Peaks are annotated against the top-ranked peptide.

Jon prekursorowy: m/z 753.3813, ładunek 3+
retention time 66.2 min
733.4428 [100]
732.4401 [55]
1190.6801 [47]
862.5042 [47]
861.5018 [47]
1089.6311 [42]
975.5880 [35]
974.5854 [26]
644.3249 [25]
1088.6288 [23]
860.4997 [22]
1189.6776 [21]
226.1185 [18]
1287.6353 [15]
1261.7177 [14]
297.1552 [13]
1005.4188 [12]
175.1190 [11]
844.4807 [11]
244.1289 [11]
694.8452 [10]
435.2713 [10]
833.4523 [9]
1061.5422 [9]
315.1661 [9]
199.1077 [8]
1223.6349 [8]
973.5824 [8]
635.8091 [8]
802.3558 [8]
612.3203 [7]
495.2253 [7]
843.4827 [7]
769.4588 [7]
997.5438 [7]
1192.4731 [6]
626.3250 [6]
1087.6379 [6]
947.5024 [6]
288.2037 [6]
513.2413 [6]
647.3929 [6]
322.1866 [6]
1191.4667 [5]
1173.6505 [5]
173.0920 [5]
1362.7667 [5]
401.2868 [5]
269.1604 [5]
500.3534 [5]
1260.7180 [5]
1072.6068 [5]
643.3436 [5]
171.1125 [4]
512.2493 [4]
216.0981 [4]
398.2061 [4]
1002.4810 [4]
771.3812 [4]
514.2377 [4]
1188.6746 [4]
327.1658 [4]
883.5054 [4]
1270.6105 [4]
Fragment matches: 175.12 y1 +R, 288.20 y2 +L, 401.29 y3 +I, 500.35 y4 +V, 647.39 y5 +M[Oxidation], 833.45 y7 +GE, 947.50 y8 +N, 1061.54 y9 +N, 1287.64 y11 +PE, 644.32 y11^2, 694.85 y12^2 +T, 171.11 b2 +GI, 771.38 b8, 769.46 y7-CH4SO, 883.51 y8-CH4SO, 997.54 y9-CH4SO, 1223.63 y11-CH4SO, 1270.61 y11-NH3, 612.32 y11-CH4SO^2, 635.81 y11-NH3^2
Top hit: GIIDSEVGVTPENNGEM[Oxidation]VILR [fairly confident]
Mods: oxidation on M17 | Mass error: -1.7 ppm | Matched intensity: 19% | Bonds covered: 12 of 20 | Protein: Ribosome-recycling factor (frr, D8DZX2) | Protein positions: 83-103 | Taxon: Segatella baroniae | Observed mass: 2257.122 Da | Order not shown by the fragments: G1-I2, I3-G8, P11-E12, G15-E16
Probable second peptide in the scan: AATATNLQPTVLFR (2+, m/z 751.92): 244.13 b3, 315.17 b4, 322.19 y2, 435.27 y3, 643.34 b7, 732.44 y6, 860.50 y7, 973.58 y8, 1188.67 y10

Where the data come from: The sample was prepared from Segatella baroniae B14. Conditions of this sample: strain: B14; material: cells; medium: M2-B. The protease used was trypsin. Acquisition: HCD on Q Exactive HF.